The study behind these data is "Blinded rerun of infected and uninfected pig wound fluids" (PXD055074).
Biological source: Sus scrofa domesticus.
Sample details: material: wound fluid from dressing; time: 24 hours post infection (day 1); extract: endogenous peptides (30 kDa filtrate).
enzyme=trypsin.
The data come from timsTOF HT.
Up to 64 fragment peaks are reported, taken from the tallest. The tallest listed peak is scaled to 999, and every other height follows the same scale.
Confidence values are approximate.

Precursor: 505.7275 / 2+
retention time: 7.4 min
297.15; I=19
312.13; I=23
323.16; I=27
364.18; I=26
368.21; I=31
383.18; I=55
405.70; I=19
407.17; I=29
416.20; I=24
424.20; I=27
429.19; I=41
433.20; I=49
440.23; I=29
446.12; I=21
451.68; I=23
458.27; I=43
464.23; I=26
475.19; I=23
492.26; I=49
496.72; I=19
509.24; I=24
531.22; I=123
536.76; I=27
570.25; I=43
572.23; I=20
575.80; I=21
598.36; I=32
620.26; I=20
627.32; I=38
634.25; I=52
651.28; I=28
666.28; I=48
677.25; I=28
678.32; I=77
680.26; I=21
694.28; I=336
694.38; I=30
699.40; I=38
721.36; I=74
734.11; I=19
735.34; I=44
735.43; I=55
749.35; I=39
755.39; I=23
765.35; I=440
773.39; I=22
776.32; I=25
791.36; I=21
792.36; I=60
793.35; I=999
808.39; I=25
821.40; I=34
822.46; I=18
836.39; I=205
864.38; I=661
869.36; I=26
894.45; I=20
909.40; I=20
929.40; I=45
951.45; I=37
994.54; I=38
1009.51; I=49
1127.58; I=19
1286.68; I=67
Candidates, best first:
- DSGRDYVAQ: 99%
Formula: C41H63N13O17; Precursor mass error: -6.0 ppm; Share of listed intensity explained: 63%
Assigned peaks:
b4	416.20
precursor-H2O 2+	496.72
b5	531.22
a6	666.28
b6-NH3	677.25
b6	694.28
a7	765.35
b7-NH3	776.32
y7-NH3	791.36
b7	793.35
y7	808.39
a8	836.39
b8	864.38